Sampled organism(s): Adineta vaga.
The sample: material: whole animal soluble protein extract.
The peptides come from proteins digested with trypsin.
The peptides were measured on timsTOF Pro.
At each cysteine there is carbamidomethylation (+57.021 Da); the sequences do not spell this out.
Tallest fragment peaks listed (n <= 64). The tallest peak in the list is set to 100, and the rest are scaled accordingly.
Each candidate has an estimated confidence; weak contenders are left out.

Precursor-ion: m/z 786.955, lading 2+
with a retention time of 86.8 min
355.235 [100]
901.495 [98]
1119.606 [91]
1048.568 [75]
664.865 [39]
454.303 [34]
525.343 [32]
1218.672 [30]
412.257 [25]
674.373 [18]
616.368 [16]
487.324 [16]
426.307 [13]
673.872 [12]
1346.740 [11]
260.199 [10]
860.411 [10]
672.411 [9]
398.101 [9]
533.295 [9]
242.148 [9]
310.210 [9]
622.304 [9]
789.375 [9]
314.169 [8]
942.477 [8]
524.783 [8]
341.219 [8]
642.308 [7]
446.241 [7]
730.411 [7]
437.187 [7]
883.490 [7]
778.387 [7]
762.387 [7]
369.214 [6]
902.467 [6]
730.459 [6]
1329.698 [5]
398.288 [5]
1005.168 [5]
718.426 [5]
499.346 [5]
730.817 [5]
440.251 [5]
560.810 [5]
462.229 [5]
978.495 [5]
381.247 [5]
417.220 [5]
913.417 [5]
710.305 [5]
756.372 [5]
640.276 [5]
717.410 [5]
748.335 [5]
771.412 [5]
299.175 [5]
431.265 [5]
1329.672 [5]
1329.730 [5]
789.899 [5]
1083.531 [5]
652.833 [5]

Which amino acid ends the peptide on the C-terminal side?
The residue is lysine (K).

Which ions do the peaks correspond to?
260.20 = y2 +LK; 487.32 = y4 +NI; 616.37 = y5 +E; 901.50 = y8 +N[+0.9840]GL; 1048.57 = y9 +F; 524.78 = y9 2+; 1119.61 = y10 +A; 1218.67 = y11 +V; 1346.74 = y12 +Q; 673.87 = y12 2+; 730.41 = y13 2+ +I; 355.24 = b3 +IIQ; 454.30 = b4 +V; 525.34 = b5 +A; 672.41 = b6 +F; 883.49 = y8-H2O; 1329.70 = y12-NH3; 664.87 = y12-H2O 2+; 426.31 = a4; 242.15 = int IQ; 341.22 = int IQV; 412.26 = int IQVA; 446.24 = int QVAF; 674.37 = y12 2+ iso1

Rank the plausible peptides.
IIQVAFN[+0.9840]GLENILK (probable)

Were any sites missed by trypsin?
No missed sites.

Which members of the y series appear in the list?
y2, y4, y5, y8, y9, y10, y11, y12 and y13.